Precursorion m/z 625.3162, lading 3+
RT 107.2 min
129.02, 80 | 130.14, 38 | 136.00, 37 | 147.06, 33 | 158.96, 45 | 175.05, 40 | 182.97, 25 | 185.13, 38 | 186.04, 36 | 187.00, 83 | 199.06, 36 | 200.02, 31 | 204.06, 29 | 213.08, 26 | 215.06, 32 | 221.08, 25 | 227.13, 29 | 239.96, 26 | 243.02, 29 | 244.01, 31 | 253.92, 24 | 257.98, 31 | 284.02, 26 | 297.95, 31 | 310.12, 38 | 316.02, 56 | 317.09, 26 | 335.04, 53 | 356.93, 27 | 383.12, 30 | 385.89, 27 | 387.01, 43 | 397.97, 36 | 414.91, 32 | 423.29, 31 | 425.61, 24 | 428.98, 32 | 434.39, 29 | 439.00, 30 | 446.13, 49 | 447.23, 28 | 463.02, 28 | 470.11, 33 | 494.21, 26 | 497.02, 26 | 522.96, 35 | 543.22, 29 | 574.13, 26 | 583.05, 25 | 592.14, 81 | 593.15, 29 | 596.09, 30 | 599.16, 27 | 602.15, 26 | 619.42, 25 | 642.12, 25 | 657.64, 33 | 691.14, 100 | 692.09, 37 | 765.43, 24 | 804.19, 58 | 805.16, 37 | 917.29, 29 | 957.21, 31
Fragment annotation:
y1	147.06
y2	204.06
y3	335.04
y4	463.02
y5	592.14
y6	691.14
y7	804.19
y8	917.29
y11++	602.15
b2	187.00
b3	316.02
b4	428.98
b5	543.22
b8++	414.91
b9	957.21
b12++	642.12
y1-H2O	129.02
y5-H2O	574.13
a2	158.96
p-H2O+++	619.42
y5 isotope	593.15
y6 isotope	692.09
y7 isotope	805.16
Likeliest peptide: ADELNQTGQILVEQMGK
How sure: 99%
Modifications: none
Precursor mass error: +0.9 ppm
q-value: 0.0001

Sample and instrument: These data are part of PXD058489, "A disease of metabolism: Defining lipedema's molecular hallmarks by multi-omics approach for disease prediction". Source species: Homo sapiens. Proteolytic enzyme: trypsin. Measurements were performed with Orbitrap Fusion Lumos as the instrument. MS2 resolution: low (0.5 m/z tolerance).